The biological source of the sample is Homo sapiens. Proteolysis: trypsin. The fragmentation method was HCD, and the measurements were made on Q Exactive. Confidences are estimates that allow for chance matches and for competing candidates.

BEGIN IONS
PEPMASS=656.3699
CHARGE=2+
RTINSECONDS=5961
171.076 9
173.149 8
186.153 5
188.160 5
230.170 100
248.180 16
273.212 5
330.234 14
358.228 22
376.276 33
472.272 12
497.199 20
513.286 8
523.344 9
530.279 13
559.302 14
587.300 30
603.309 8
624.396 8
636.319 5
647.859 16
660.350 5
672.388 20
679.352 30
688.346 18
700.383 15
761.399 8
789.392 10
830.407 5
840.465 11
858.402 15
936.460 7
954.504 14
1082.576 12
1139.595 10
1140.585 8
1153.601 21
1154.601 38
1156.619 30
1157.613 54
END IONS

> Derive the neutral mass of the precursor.
Take the m/z, subtract 1.00728, multiply what remains by 2, and you get 1310.725 Da.

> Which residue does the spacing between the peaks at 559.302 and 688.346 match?
Difference 129.044, in line with glutamate (E) (residue mass 129.043).

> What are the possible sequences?
(+229.16)-QNSETFK(+229.16)
Conf.: very high
Runners-up: none

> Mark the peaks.
tag ion 230.170; y1+ 376.276; b1+ 358.228; b4+ 688.346; precursor-NH3++ 647.859; b3+ 559.302; a1+ 330.234; y6+ 954.504; b2+ 472.272; y5+ 840.465; b5+ 789.392; y2+ 523.344; y3+ 624.396; a5+ 761.399; b6+ 936.460; a4+ 660.350

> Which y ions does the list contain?
y1, y2, y3, y5 and y6.

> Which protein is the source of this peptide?
FYVE, RhoGEF and PH domain-containing protein 3 (FGD3, Q5JSP0), residues 473 to 479.

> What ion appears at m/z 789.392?
m/z: 789.392 | Ion: b5+ | Description: the first 5 residues (QNSET), charge 1+